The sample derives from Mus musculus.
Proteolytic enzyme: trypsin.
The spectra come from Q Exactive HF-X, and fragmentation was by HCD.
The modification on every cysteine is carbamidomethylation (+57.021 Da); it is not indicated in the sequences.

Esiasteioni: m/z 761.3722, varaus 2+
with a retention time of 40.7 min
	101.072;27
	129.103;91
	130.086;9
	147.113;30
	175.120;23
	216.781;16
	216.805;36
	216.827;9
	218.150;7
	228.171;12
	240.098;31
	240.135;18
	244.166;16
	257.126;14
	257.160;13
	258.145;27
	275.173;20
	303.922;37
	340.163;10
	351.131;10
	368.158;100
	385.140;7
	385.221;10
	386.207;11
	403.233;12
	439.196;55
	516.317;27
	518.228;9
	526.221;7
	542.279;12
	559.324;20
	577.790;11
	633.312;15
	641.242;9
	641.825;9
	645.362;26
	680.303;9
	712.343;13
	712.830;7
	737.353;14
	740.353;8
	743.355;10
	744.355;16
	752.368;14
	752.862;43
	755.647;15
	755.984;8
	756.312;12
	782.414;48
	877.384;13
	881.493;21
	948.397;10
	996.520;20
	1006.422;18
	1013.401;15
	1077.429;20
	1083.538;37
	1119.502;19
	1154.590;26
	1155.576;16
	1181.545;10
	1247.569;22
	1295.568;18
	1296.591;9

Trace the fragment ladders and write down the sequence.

Precursor m/z 761.3722 at 2+ works out to 1520.730 Da neutral mass.

y series from the C-terminal end, starting value H2O + H+ (19.018):
y1 147.113: +128.095 = K
y2 275.173: +128.060 = Q
y3 403.233: +128.060 = Q
y4 516.317: +113.084 = L/I
y5 645.362: +129.045 = E
y6 782.414: +137.052 = H
y7 881.493: +99.079 = V
y8 996.520: +115.027 = D
y9 1083.538: +87.018 = S
y10 1154.590: +71.052 = A
Whole peptide (MH+) minus the last y ion: 367.15 = a gap of unknown composition

b series, read from the N-terminus, beginning at a proton (1.007):
b ion 240.098: +239.091 = a gap of unknown composition
b ion 368.158: +128.060 = Q
b ion 439.196: +71.038 = A
b ion 526.221: +87.025 = S
b ion 641.242: +115.021 = D
b ion 877.384: +236.142 = a gap consistent with H + V
b ion 1006.422: +129.038 = E
b ion 1119.502: +113.080 = L/I
b ion 1247.569: +128.067 = Q
From: last b ion; to: whole peptide (MH+ - H2O); difference: 256.16 = a gap consistent with K + Q

Together the steps give <gap 239.091>QASDVHELQQK, with each open stretch written as its mass. I and L are not distinguished.

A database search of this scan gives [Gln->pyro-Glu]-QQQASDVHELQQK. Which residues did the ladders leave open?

[Gln->pyro-Glu]-QQ accounts for the 239.091 gap (calc. 239.091).
Whole peptide: calculated 1520.722 Da, measured 1520.730.

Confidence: 0.99
Peak labels:
368.158  b3
129.103  y1-18
439.196  b4
782.414  y6
752.862  p-17^2
1083.538  y9
240.098  b2
147.113  y1
101.072  imm Q
258.145  y2-17
516.317  y4
645.362  y5
1154.590  y10
1247.569  b11
881.493  y7
275.173  y2
996.520  y8
1119.502  b10
1006.422  b9
633.312  y11-17^2
257.126  internal QQ
752.368  p-18^2
257.160  y2-18
877.384  b8
542.279  y9^2
403.233  y3
386.207  y3-17
577.790  y10^2
340.163  a3
385.221  y3-18
351.131  b3-17
130.086  y1-17
641.825  y11^2
641.242  b6
526.221  b5